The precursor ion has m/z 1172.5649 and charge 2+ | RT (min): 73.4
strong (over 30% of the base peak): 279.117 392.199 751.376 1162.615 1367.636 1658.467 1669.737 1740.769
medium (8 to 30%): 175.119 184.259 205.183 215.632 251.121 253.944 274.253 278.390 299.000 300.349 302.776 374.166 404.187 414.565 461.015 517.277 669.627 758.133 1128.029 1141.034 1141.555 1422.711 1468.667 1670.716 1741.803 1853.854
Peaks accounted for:
175.119  y1
404.187  y3
517.277  y4
751.376  y6
1367.636  y11
1468.667  y12
1669.737  y14
1740.769  y15
1853.854  y16
279.117  b2
392.199  b3
251.121  a2
374.166  ASNT internal
Peptide: FMLVLASNTPEQFDYAINDR
ID confidence: near certain, 99%
PTMs: none; Precursor mass error: -2.3 ppm; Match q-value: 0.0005; Species: Drosophila melanogaster; Neutral mass: 2343.115 Da

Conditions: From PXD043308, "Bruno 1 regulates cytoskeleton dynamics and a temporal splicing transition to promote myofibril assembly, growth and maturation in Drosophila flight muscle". Species of origin: Drosophila melanogaster. Conditions of this sample: material: flight muscle. Digestion protease: trypsin. How were the spectra acquired? On Q Exactive HF, using HCD.